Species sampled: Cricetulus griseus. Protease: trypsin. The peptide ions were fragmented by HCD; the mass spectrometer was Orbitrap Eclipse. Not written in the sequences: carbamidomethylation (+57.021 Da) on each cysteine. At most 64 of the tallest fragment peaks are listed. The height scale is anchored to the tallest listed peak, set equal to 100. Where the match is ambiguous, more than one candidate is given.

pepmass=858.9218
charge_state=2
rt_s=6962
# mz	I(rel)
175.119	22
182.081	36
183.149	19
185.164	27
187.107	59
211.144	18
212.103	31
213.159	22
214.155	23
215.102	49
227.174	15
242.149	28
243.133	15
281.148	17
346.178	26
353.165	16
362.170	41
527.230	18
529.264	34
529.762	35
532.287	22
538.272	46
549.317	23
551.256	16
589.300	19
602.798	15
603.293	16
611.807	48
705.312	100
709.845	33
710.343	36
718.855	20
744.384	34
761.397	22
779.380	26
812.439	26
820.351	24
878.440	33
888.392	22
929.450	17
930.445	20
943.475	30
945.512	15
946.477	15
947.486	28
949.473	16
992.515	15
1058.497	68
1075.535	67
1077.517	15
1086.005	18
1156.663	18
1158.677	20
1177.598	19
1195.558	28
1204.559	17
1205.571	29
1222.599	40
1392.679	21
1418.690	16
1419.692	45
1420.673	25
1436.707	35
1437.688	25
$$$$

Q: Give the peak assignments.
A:
182.08  y1
187.11  internal VD-CO
214.16  a2
215.10  internal VD
242.15  b2
281.15  y2
362.17  internal FVD
527.23  internal PDWQ
529.26  b9-H2O^2+
529.76  b9-NH3^2+
532.29  b5-NH3
538.27  b9^2+
549.32  b5
602.80  b10-H2O^2+
603.29  b10-NH3^2+
611.81  b10^2+
709.85  y11^2+
710.34  b12-NH3^2+
718.86  b12^2+
761.40  b7
930.45  b8-NH3
947.49  b8
1058.50  b9-NH3
1075.54  b9
1205.57  b10-NH3
1222.60  b10
1418.69  y11
1419.69  b12-NH3
1436.71  b12

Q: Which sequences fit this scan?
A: QLGLHPDWQFVDVY
ID confidence: almost certain
Could also be: n/a